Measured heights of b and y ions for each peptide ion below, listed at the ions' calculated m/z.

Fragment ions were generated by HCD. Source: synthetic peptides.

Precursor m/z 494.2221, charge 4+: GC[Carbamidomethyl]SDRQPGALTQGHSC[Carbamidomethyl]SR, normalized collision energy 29
586.2763 -- 1.00 "y16+++"
635.8015 -- 0.24 "y12++"
424.2034 -- 0.23 "y12+++"
466.7038 -- 0.19 "y8++"
218.0594 -- 0.18 "b2+"
587.2751 -- 0.17 "y11++"
703.2940 -- 0.17 "y6+"
704.2781 -- 0.15 "b6+"
558.7643 -- 0.14 "y10++"
523.2458 -- 0.12 "y9++"
509.2137 -- 0.11 "y4+"
557.2656 -- 0.11 "y15+++"
636.2935 -- 0.11 "b12++"
646.2726 -- 0.09 "y5+"
518.9233 -- 0.08 "y14+++"
831.3526 -- 0.07 "y7+"
932.4003 -- 0.07 "y8+"
175.1190 -- 0.06 "y1+"
489.2249 -- 0.05 "b14+++"
323.6399 -- 0.03 "y5++"
416.1799 -- 0.03 "y7++"
429.6798 -- 0.03 "b8++"
465.1983 -- 0.03 "b9++"
1045.4844 -- 0.03 "y9+"
466.8896 -- 0.02 "y13+++"

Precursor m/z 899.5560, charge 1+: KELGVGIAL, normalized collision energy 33
527.3188 -- 1.00 "b5+"
697.4243 -- 0.97 "b7+"
584.3402 -- 0.69 "b6+"
768.4614 -- 0.61 "b8+"
371.2289 -- 0.50 "b3+"
428.2504 -- 0.48 "b4+"
258.1448 -- 0.40 "b2+"
642.4185 -- 0.15 "y7+"
203.1390 -- 0.10 "y2+"

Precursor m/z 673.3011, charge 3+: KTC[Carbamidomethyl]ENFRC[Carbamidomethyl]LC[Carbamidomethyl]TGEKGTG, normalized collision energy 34
362.2034 -- 1.00 "y4+"
828.8500 -- 1.00 "b13++"
945.4006 -- 0.80 "y16++"
814.8614 -- 0.67 "y14++"
894.8767 -- 0.60 "y15++"
177.0870 -- 0.47 "y2+"
605.2788 -- 0.33 "b9++"
685.2941 -- 0.33 "b10++"
764.3287 -- 0.33 "b12++"
809.3458 -- 0.33 "y8+"
230.1499 -- 0.27 "b2+"
548.2675 -- 0.27 "y6+"
649.3151 -- 0.27 "y7+"
750.3401 -- 0.27 "y13++"
892.8975 -- 0.27 "b14++"
468.7214 -- 0.13 "b7++"
491.2460 -- 0.13 "y5+"
548.7368 -- 0.13 "b8++"
633.2661 -- 0.13 "b5+"
693.3187 -- 0.13 "y12++"
921.4082 -- 0.13 "b15++"
922.4299 -- 0.13 "y9+"
234.1084 -- 0.07 "y3+"
246.1266 -- 0.07 "y5++"

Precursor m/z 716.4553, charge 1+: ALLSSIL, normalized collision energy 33
298.2125 -- 1.00 "b3+"
185.1284 -- 0.95 "b2+"
385.2445 -- 0.39 "b4+"
472.2766 -- 0.31 "b5+"
245.1860 -- 0.27 "y2+"
585.3607 -- 0.05 "b6+"

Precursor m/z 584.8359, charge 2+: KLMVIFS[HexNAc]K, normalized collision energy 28
585.3793 -- 1.00 "b5+"
732.4477 -- 0.86 "b6+"
472.2952 -- 0.41 "b4+"
242.1863 -- 0.22 "b2+"
147.1128 -- 0.11 "y1+"
373.2268 -- 0.11 "b3+"
927.4856 -- 0.11 "y6+"
1040.5697 -- 0.05 "y7+"
584.2926 -- 0.04 "y3+"
697.3767 -- 0.04 "y4+"

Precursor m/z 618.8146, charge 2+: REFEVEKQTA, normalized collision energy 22
523.7669 -- 1.00 "b8++"
574.2908 -- 1.00 "b9++"
918.4680 -- 1.00 "b7+"
790.3730 -- 0.33 "b6+"